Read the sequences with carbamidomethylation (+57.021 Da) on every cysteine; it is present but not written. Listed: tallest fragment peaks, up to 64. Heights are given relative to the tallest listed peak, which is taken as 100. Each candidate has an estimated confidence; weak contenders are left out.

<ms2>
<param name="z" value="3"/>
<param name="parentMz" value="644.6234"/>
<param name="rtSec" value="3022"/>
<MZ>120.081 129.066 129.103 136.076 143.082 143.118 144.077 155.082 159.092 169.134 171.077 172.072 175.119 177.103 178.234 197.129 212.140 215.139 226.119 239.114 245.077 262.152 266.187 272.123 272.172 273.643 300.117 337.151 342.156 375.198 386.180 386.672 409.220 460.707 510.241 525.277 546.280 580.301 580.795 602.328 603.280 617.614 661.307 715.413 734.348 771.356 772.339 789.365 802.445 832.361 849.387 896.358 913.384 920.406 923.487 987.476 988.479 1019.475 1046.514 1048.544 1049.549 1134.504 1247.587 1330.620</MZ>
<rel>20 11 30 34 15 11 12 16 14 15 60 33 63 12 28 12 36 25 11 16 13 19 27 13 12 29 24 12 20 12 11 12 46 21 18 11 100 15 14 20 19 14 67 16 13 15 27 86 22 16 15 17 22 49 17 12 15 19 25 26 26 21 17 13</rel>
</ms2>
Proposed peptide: [+43.0058]-QQTHM[+15.9949]LDVMQDHFSR (0.55); else anything else (0.45)
Measured neutral mass: 1930.848 Da
Annotation: 120.081 -> immonium F; 144.077 -> a1; 172.072 -> b1; 175.119 -> y1; 239.114 -> internal-TH; 262.152 -> y2; 273.643 -> y4^2; 386.180 -> y6-H2O^2; 386.672 -> y6-NH3^2; 409.220 -> y3; 460.707 -> y7^2; 510.241 -> y8^2; 546.280 -> y4; 661.307 -> y5; 771.356 -> y6-H2O; 772.339 -> y6-NH3; 789.365 -> y6; 849.387 -> b7-CH4SO; 896.358 -> b7-NH3; 913.384 -> b7; 920.406 -> y7; 1019.475 -> y8; 1134.504 -> y9; 1247.587 -> y10; 1330.620 -> y11-CH4SO

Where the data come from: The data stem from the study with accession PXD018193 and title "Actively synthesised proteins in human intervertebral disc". Sample species: Homo sapiens. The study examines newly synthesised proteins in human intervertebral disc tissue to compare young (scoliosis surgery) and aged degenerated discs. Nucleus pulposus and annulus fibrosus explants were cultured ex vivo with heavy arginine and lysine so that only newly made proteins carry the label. Disc explants cultured 7 days in hypoxia with Arg6/Lys4 SILAC medium; pulverised, GuHCl extraction, ethanol precipitation, TCEP/iodoacetamide, Trypsin/LysC digestion; nanoLC C18 50 cm, Orbitrap Fusion Lumos positive DDA HCD. The sample: material: nucleus pulposus; treatment: ex vivo explant culture with heavy arginine and lysine in hypoxia (1% oxygen); time: 7 days; medium: arginine- and lysine-free alpha-MEM with 10% dialysed FBS, Arg6 and Lys4. Protease: trypsin. The spectra come from Orbitrap Fusion Lumos, and fragmentation was by HCD.